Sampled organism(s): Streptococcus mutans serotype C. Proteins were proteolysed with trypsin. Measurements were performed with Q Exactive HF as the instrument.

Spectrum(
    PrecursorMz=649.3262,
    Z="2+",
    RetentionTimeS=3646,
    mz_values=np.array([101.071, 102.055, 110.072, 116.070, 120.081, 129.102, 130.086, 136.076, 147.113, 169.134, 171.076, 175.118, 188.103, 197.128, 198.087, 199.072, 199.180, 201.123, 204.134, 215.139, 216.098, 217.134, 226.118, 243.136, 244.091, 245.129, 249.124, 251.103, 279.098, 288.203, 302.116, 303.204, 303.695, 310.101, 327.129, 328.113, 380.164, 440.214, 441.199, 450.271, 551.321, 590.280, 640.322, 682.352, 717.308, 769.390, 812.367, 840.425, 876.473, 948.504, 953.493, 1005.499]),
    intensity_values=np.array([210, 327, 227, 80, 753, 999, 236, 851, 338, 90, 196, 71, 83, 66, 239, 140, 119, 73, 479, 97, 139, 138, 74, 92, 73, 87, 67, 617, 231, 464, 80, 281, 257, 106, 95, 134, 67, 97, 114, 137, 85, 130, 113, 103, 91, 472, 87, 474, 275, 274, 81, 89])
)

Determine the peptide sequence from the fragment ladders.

The uncharged mass of the precursor at m/z 649.3262 (2+) is 1296.638 Da.

Start at 19.018 (water plus a proton) and follow the y series from the C-terminus:
y1 147.113: +128.095 = K
y2 204.134: +57.021 = G
y3 303.204: +99.070 = V
y4 450.271: +147.067 = F
y5 551.321: +101.050 = T
y6 682.352: +131.031 = M
y7 769.390: +87.038 = S
y8 840.425: +71.035 = A
Step from the final y ion to the whole peptide (MH+): 457.22 = a gap (residues unknown)

Together the steps give [gap 457.22]ASMTFVGK, with each open stretch written as its mass.

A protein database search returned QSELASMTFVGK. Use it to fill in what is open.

Gap 457.22 -> QSEL (457.217)
Calculated mass 1296.638 Da; observed 1296.638 Da.

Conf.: high
Peak assignments:
m/z 101.071: a1
m/z 102.055: imm(E)
m/z 120.081: imm(F)
m/z 129.102: y1-H2O
m/z 130.086: y1-NH3
m/z 147.113: y1
m/z 188.103: a2
m/z 198.087: b2-H2O
m/z 199.072: b2-NH3
m/z 204.134: y2
m/z 215.139: int EL-CO
m/z 216.098: b2
m/z 243.136: int EL
m/z 249.124: int TF
m/z 303.204: y3
m/z 327.129: b3-H2O
m/z 328.113: b3-NH3
m/z 380.164: int MTF
m/z 440.214: b4-H2O
m/z 441.199: b4-NH3
m/z 450.271: y4
m/z 551.321: y5
m/z 640.322: precursor-H2O++
m/z 682.352: y6
m/z 769.390: y7
m/z 840.425: y8